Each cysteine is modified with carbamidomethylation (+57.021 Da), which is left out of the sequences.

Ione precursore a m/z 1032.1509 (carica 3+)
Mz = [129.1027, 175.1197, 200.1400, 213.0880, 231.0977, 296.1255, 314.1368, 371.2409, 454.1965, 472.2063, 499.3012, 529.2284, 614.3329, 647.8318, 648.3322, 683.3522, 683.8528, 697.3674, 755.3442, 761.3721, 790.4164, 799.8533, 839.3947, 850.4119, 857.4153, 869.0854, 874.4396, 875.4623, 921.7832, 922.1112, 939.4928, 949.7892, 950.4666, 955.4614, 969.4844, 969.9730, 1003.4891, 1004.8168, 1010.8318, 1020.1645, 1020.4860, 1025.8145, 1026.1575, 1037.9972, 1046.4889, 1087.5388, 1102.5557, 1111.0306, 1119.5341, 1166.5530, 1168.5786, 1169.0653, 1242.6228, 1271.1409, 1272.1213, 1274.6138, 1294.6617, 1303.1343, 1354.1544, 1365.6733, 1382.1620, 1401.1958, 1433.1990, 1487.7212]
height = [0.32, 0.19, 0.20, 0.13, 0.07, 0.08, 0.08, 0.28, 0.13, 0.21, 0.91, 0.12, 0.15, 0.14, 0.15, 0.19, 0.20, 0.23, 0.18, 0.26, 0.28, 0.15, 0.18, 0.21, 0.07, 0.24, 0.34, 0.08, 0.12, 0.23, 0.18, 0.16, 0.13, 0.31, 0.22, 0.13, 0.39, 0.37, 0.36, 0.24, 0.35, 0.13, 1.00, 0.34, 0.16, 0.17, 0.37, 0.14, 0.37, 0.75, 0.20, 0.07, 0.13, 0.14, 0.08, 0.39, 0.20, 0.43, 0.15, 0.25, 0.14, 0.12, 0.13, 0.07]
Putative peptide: ETTGTGPNVYHENDTIAKYEIM(+15.99)DGAPVR 0.99
PTMs: oxidation on M22; Theoretical neutral mass: 3093.4349 Da; Error: -1.3 ppm; Source protein: Vacuolar protein sorting-associated protein 26B (VPS26B, Q4G0F5); Location: 213-240; Taxon: Homo sapiens; Neutral mass: 3093.431 Da; Order not shown by the fragments: E1-T2, G4-T5, P7-N8, E12-D14, T15-I16, G24-A25, P26-V27
Matched peaks:
ion	m/z
y1	175.12
internal AK	200.14
b2-H2O	213.09
b2	231.10
b3-H2O	314.14
y3	371.24
b5-H2O	472.21
y5	499.30
b6-H2O	529.23
y6	614.33
y11++	647.83
y11++ 13C	648.33
y12++	683.35
y12++ 13C	683.85
y7-CH4SO	697.37
y7	761.37
y14++	790.42
b15-H2O++	799.85
b9-H2O	839.39
b9	857.42
y8	874.44
y25+++	921.78
y25+++ 13C	922.11
y9-CH4SO	939.49
y26+++	955.46
y17++	969.48
y9	1003.49
p-H2O+++	1026.16
y18++	1038.00
b19++	1046.49
y19-CH4SO++	1087.54
y10-CH4SO	1102.56
y19-NH3++	1111.03
y19++	1119.53
y10	1166.55
y20++	1169.07
y22-CH4SO++	1242.62
y22++	1274.61
y11	1294.66
y23++	1303.13
y12	1365.67
y25++	1382.16

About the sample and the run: The sample is from Homo sapiens. Proteolysis was carried out with trypsin. Method used for fragmentation: HCD.